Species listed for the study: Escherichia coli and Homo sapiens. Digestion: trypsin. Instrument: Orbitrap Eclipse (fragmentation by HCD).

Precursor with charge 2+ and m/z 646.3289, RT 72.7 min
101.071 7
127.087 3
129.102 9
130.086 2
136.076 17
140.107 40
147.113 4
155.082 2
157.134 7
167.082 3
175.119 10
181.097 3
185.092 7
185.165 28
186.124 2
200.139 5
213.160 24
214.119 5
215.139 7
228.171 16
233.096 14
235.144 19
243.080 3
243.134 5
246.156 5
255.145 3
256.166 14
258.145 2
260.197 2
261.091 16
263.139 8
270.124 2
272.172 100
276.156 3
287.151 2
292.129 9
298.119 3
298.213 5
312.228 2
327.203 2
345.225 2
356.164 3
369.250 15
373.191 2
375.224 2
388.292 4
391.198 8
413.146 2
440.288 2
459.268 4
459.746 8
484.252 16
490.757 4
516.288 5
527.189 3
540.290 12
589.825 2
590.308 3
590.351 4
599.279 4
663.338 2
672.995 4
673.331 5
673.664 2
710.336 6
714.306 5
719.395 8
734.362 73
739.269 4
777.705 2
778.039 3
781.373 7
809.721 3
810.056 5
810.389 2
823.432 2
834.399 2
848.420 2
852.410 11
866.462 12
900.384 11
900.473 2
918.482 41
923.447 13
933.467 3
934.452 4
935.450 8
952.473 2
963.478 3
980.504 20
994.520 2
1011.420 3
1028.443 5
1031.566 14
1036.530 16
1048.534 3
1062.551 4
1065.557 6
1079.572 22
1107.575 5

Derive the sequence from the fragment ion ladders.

For precursor m/z 646.3289 and charge 2+: neutral mass 1290.643 Da.

Stepping through the y ions from the C-terminus, beginning from water plus a proton (19.018):
y1 175.119: +156.101 = R
y2 246.156: +71.037 = A
y3 345.225: +99.069 = V
y4 459.268: +114.043 = N
y5 590.308: +131.040 = M
y7 734.362: +144.054 = a gap (could be G + S, in either order)
y ion 918.482: +184.120 = a gap (could be A + L/I, in either order)
y ion 1031.566: +113.084 = L/I
Spacing between the final y ion and MH+: 260.08 = a gap (could be E + M, in either order)

Reading, N- to C-terminus: {260.08}L{184.120}{144.054}MNVAR (unresolved stretches are given as masses). L is written for L/I.

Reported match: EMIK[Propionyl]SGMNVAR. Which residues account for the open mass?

260.08 Da is EM, whose residues add up to 260.083.
184.120 Da is K[Propionyl], whose residues add up to 184.121.
144.054 Da is SG, whose residues add up to 144.053.
Its calculated mass is 1290.642 Da, and the precursor gives 1290.643.

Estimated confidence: 0.90
Ion assignments: {"y1": 175.12, "y2": 246.16, "y3": 345.23, "y4": 459.27, "y5": 590.31, "y7": 734.36, "y8": 918.48, "y8²⁺": 459.75, "y9": 1031.57, "y9²⁺": 516.29, "b2": 261.09, "y8-H2O": 900.47, "b2-H2O": 243.08, "b3-H2O": 356.16, "b4-H2O": 540.29, "a2": 233.10}